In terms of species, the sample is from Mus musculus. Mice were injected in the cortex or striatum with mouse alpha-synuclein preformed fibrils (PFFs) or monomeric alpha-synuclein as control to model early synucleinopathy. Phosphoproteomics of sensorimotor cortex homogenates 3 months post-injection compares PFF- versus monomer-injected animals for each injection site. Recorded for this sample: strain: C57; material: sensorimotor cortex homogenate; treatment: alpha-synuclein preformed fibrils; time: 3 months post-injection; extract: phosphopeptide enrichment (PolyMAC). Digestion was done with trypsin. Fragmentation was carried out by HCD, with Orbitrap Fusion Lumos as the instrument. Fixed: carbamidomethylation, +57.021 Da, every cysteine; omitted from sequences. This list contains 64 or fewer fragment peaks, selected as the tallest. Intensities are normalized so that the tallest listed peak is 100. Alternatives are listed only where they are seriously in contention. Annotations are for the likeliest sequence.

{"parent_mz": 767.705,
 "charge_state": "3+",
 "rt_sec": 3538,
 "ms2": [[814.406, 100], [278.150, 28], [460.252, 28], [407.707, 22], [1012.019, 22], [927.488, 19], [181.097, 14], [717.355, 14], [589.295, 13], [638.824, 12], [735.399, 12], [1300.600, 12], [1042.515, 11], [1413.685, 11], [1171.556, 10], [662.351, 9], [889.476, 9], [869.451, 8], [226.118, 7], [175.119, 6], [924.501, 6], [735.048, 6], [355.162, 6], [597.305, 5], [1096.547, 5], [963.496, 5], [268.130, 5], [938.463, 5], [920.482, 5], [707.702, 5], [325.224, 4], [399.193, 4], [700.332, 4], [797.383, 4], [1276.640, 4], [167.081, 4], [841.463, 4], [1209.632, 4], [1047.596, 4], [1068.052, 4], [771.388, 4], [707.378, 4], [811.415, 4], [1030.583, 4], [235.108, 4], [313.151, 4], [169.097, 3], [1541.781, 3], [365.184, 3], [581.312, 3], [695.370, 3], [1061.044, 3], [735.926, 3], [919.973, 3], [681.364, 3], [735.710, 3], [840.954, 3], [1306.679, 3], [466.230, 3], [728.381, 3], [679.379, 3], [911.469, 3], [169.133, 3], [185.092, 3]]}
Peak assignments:
y(1) +R	175.119
y(4) +PTS	460.252
y(5) +E	589.295
y(6) +Q	717.355
y(7) +P	814.406
y(7)++	407.707
y(8) +L	927.488
y(9) +D	1042.515
y(10) +E	1171.556
y(11) +E	1300.600
y(12) +L	1413.685
y(13) +K	1541.781
y(13)++	771.388
y(15)++ +PV	869.451
y(16)++ +T	919.973
y(17)++ +S	963.496
y(18)++ +P	1012.019
y(6)-NH3	700.332
y(7)-NH3	797.383
y(7)-NH3++	399.193
y(16)-NH3++	911.469
b(2)-H3PO4	181.097
b(3)-H3PO4	278.150
b(4)-H3PO4	365.184
b(5)-H3PO4	466.230
b(7)-H3PO4	662.351
b(11)-H3PO4++	581.312
b(12)-H3PO4	1276.640
b(12)-H3PO4++	638.824
b(13)-H3PO4++	695.370
precursor-H3PO4+++	735.048
internal PS-H2O	167.081
internal PS	185.092
internal PQ	226.118
internal PVK	325.224
internal PQE	355.162
y(16)++ isotope	920.482
Possible identities:
- T[+79.9663]PPSTPVKLEEDLPQEPTSR: firm
Formula: C96H158N25O38P; Calculated mass: 2300.0937 Da; Share of listed intensity explained: 78%; Cleavages seen: 15 of 19; Peptide ends: one end was not made by the enzyme; Stretches of unproven order: T1-P2, P6-V7, P17-S19